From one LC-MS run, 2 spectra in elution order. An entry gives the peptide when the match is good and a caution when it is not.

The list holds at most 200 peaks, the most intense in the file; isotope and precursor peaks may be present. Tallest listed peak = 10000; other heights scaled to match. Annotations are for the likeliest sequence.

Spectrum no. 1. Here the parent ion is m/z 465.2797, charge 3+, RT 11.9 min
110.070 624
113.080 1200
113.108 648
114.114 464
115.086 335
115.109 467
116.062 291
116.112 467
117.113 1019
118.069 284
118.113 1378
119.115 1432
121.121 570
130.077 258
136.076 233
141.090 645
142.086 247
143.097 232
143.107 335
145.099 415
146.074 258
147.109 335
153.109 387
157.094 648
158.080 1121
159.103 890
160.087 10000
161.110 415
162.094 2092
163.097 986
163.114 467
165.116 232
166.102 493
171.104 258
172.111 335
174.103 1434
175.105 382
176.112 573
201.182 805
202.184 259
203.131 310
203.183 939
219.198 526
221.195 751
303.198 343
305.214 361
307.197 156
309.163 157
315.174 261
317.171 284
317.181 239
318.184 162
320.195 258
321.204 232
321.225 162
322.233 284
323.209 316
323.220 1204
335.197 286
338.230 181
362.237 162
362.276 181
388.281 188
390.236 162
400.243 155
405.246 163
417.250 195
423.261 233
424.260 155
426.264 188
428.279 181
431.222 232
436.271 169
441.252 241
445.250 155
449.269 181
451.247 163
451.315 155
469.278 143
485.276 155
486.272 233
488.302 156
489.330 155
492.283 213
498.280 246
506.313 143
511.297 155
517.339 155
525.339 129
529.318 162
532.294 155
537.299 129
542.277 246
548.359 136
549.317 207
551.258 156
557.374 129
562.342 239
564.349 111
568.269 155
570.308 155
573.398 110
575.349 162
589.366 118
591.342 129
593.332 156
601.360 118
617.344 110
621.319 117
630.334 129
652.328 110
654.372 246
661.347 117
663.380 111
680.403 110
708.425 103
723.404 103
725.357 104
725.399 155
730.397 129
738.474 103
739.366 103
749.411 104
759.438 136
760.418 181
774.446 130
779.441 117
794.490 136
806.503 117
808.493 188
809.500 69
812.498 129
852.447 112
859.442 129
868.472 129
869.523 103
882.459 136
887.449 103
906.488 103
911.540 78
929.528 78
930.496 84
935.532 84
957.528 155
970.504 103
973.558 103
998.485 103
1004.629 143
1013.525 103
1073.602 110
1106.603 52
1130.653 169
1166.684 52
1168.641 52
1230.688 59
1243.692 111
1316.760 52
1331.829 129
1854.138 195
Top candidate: unassigned
Observed mass: 1392.817 Da

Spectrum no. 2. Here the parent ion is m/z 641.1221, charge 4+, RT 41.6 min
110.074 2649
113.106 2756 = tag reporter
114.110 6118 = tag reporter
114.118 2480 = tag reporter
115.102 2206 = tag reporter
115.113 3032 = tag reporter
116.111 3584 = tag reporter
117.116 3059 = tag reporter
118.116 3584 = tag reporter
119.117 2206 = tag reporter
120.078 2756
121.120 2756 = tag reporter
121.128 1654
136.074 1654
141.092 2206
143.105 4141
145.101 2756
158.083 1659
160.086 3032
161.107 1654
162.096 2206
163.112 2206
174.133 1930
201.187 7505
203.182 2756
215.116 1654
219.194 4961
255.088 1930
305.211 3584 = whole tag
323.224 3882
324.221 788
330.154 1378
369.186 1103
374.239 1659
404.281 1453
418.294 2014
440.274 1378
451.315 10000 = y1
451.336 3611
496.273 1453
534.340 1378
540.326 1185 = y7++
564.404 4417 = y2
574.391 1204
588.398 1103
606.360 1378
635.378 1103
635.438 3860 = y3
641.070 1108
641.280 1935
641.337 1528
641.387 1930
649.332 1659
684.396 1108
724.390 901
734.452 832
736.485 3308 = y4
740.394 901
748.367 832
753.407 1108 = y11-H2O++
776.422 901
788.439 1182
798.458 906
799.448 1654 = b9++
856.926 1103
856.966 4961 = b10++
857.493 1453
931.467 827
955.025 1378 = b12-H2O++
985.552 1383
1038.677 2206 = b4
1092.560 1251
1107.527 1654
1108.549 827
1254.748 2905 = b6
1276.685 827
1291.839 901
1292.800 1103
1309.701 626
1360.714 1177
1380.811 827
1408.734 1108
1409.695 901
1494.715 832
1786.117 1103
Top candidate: [iTRAQ8plex]-STIK[iTRAQ8plex]TDLDDDITALK[iTRAQ8plex]
Probability correct: 0.98
Elemental formula: C91[13C]21H193N26[15N]3O37 | Error: -5.3 ppm | Observed mass: 2560.459 Da

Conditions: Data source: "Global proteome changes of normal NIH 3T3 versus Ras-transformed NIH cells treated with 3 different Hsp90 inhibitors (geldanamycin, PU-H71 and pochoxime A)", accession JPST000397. Origin (species): Mus musculus. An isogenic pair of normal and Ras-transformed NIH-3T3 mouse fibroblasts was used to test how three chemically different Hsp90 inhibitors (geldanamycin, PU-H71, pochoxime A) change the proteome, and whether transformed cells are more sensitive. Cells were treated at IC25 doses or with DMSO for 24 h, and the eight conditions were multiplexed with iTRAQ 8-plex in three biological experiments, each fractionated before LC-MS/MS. Conditions of this sample: material: cultured fibroblast cells; time: 24 h treatment; medium: DMEM with 10% fetal bovine serum; mixed in run: normal NIH-3T3 and Ras-transformed NIH-3T3 cells treated with vehicle (DMSO), geldanamycin, PU-H71 or pochoxime A. Protein cleavage by trypsin. Spectra from TripleTOF 5600.